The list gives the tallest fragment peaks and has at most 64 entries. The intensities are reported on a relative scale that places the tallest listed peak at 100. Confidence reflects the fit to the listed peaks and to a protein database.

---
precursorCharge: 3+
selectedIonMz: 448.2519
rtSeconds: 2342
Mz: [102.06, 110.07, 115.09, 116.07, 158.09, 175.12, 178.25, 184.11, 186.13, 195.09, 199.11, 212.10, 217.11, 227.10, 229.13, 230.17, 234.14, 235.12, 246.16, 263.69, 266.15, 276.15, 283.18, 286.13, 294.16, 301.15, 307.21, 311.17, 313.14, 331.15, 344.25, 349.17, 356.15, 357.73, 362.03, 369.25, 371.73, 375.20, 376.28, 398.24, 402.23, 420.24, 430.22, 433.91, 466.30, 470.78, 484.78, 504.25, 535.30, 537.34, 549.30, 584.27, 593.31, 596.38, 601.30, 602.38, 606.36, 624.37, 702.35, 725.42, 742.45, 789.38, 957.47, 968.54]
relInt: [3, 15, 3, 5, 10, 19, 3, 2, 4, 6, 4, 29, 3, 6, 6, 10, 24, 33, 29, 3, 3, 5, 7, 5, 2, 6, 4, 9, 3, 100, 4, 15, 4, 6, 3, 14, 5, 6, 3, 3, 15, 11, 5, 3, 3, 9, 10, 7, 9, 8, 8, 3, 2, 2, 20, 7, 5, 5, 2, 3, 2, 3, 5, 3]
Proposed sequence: [TMT6plex]-RPASTPEEAR
Posterior probability: 99%
Close rivals: n/a
Backbone bonds with an ion: 8 of 9
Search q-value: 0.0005
Protein: Succinate--CoA ligase (ADP-forming) (Dhaf_3089, B8G051)
Protein positions: 24-33
Taxon: Desulfitobacterium hafniense
Neutral mass: 1341.734 Da
Residues whose order the peaks leave open: P2-A3
Ions assigned: imm. E (102.06) | y1-NH3 (158.09) | y1 (175.12) | y2-NH3 (229.13) | cleaved tag (230.17) | y2 (246.16) | y5(2+) (301.15) | internal PEE (356.15) | b5(2+) (371.73) | y3 (375.20) | b2-NH3 (466.30) | b7(2+) (484.78) | y4 (504.25) | b3-NH3 (537.34) | b8(2+) (549.30) | y5-NH3 (584.27) | y5 (601.30) | b4-NH3 (624.37) | y6 (702.35) | b5-NH3 (725.42) | b5 (742.45) | y7 (789.38) | y9 (957.47) | b7 (968.54)

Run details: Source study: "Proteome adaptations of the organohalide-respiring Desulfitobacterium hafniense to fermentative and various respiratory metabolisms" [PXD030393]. Derived from Desulfitobacterium hafniense DCB-2. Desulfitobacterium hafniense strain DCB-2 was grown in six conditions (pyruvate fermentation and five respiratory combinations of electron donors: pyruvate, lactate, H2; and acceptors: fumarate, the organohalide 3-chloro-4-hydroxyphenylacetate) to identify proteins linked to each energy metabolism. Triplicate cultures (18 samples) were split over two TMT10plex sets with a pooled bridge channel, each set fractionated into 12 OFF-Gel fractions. Proteins were digested with trypsin. These are HCD spectra acquired on Orbitrap Fusion Lumos.